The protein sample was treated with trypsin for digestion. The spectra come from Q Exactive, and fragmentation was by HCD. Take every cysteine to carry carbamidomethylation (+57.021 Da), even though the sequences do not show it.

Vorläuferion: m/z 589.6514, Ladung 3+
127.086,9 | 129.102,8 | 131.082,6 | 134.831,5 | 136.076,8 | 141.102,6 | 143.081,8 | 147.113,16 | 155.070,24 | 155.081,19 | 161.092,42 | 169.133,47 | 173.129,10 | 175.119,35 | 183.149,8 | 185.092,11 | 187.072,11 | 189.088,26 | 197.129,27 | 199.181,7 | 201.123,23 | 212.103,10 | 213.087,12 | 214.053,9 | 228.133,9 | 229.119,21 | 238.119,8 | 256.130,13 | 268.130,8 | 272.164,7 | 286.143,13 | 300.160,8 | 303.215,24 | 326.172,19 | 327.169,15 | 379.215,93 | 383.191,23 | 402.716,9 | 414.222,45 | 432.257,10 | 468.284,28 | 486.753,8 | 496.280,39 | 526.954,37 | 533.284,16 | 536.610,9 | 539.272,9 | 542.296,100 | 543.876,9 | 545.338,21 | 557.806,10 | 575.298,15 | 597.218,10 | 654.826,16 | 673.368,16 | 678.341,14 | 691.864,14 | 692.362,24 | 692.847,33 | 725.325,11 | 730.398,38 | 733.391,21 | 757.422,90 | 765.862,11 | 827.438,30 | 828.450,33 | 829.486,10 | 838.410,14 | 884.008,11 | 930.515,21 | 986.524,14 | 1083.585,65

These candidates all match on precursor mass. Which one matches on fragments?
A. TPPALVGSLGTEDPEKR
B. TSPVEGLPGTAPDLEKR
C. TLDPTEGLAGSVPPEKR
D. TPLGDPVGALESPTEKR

Answer: B

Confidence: very high, 99%
Interpreted peaks: a2 161.092; y1 175.119; b2 189.088; internal PGT-H2O 238.119; internal PGT 256.130; b3-H2O 268.130; b3 286.143; y2 303.215; internal PVE 326.172; internal PGTA 327.169; y6²⁺ 379.215; internal PVEG 383.191; y3 432.257; internal PVEGL 496.280; y15³⁺ 526.954; y10-H2O²⁺ 533.284; y10²⁺ 542.296; y4 545.338; y13²⁺ 691.864; y6 757.422; y7 828.450; y9 986.524; y10 1083.585